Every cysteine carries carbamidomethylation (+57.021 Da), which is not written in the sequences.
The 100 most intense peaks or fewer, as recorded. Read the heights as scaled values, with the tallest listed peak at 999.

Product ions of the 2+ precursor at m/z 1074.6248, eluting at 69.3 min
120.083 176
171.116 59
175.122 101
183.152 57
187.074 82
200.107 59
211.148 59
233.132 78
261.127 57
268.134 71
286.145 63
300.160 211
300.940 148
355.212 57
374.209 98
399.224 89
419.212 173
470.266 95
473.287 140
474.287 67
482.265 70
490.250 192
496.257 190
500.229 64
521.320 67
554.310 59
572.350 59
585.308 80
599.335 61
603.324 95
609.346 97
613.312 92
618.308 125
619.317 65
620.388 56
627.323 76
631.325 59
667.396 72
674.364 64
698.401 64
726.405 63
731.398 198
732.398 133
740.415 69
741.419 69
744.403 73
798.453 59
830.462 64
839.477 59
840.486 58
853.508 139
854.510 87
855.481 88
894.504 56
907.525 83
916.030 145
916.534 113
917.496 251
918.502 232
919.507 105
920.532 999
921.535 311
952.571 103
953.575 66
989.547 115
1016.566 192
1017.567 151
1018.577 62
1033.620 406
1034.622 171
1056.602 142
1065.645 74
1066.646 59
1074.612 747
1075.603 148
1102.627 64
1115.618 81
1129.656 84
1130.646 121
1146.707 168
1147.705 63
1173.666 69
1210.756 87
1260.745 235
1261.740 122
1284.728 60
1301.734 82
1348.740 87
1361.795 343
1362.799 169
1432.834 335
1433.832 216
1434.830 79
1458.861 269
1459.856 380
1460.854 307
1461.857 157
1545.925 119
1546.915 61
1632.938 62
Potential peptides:
1. IGFPTSLATNLLPTLISSFR - 99%
Modified residues: none
Monoisotopic mass: 2147.1990 Da
Precursor error: +16.8 ppm
Explained intensity: 41%
Protein's organism: Brochothrix thermosphacta
Neutral mass: 2147.235 Da
Peak identities:
mz,ion
120.083,imm F
171.116,b2
175.122,y1
268.134,int(PTS-H2O)
286.145,int(PTS)
470.266,int(PTSLA)
496.257,y4
585.308,b6-H2O
603.324,b6
609.346,y5
698.401,b7-H2O
907.525,y17-NH3++
916.030,y17++
916.534,y17++ isotope
920.532,y8
921.535,y8 isotope
1033.620,y9
1034.622,y9 isotope
1115.618,b11
1129.656,y10-NH3
1146.707,y10
1147.705,y10 isotope
1260.745,y11
1261.740,y11 isotope
1361.795,y12
1362.799,y12 isotope
1432.834,y13
1433.832,y13 isotope
1434.830,y13 2nd isotope
1545.925,y14
1546.915,y14 isotope
1632.938,y15

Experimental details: Sample conditions: material: bacterial cells; medium: meat simulation medium; time: exponential growth phase. Protease used: trypsin. Mass spectrometer Q Exactive HF-X, fragmentation HCD.